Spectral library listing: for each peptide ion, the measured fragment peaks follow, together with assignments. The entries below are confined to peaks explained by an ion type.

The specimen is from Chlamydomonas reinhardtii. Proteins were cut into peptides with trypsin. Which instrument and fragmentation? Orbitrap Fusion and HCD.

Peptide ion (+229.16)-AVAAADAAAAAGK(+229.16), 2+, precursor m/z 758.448
230.171 100 whole tag
301.208 46 b1
376.276 33 y1
400.278 47 b2
433.297 34 y2
471.314 47 b3
504.333 29 y3
542.350 45 b4
575.369 35 y4
613.385 23 b5
646.407 32 y5
717.451 22 y6
728.415 82 b6
749.436 21 p-H2O(2+)
788.484 64 y7
799.457 31 b7
870.485 32 b8
903.511 36 y8
941.527 34 b9
974.549 34 y9
1012.559 29 b10
1045.584 49 y10
1116.615 50 y11
Probability: 99%

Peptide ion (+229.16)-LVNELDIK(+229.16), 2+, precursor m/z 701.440
230.171 61 whole tag
315.260 23 a1
343.255 53 b1
376.277 36 y1
414.329 7 a2
442.323 34 b2
489.361 100 y2
556.367 16 b3
604.388 24 y3
657.417 9 a4
685.411 34 b4
692.437 17 p-H2O(2+)
692.931 35 p-NH3(2+)
717.475 23 y4
798.495 15 b5
846.518 14 y5
913.522 89 b6
943.529 4 y6-NH3
960.559 35 y6
1026.607 18 b7
1059.629 35 y7
Probability: 99%

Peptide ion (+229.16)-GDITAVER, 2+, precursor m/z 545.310
158.093 11 y1-NH3
173.092 6 int. TA
175.119 92 y1
230.170 22 whole tag
287.136 16 y2-NH3
386.204 6 y3-NH3
402.219 47 b2
474.267 6 y4
515.305 16 b3
536.305 23 p-H2O(2+)
575.315 10 y5
598.340 10 b4-H2O
616.352 33 b4
659.394 8 a5
669.382 7 b5-H2O
687.389 100 b5
786.458 60 b6
803.422 10 y7
887.506 10 a7
915.500 55 b7
Probability: 99%